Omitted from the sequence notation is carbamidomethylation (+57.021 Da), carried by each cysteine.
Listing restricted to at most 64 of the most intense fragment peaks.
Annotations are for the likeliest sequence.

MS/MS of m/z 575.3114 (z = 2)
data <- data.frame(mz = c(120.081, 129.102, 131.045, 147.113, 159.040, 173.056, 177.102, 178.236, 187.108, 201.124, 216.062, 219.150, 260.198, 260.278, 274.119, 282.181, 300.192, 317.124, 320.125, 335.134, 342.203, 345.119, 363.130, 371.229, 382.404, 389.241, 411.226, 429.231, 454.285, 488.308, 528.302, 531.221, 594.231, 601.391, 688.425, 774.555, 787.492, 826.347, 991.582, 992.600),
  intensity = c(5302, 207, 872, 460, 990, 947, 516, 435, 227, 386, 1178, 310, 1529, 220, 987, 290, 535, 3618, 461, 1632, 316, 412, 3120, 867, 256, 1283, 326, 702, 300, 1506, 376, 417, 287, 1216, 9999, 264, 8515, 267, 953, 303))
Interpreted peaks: 147.113 -> y1; 260.198 -> y2; 389.241 -> y3; 488.308 -> y4; 601.391 -> y5; 688.425 -> y6; 787.492 -> y7; 991.582 -> y9; 159.040 -> b1; 216.062 -> b2; 363.130 -> b3; 129.102 -> y1-H2O; 371.229 -> y3-H2O; 345.119 -> b3-H2O; 531.221 -> b5-H2O; 131.045 -> a1; 335.134 -> a3; 187.108 -> internal VS; 201.124 -> internal SL; 282.181 -> internal VSL-H2O; 300.192 -> internal VSL; 342.203 -> internal LVE; 120.081 -> F immonium
Putative IDs:
* (+43.01)-DGFVSLVELK, highly likely, 85%
PTMs: carbamylation on the N-terminus; Share of listed intensity explained: 80%; Bonds covered: 9 of 9; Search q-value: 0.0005; Residues the ladder does not order: none

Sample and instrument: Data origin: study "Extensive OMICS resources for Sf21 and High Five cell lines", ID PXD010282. The study covers Spodoptera frugiperda and Trichoplusia ni. The sample: strain: High Five; material: cells; extract: tryptic peptides, high pH reversed-phase prefractionated; method: MaxQuant Andromeda peak list, HCD FTMS. Proteolysis: trypsin. Fragment m/z values are singly charged equivalents where a charge could be assigned, and as recorded otherwise.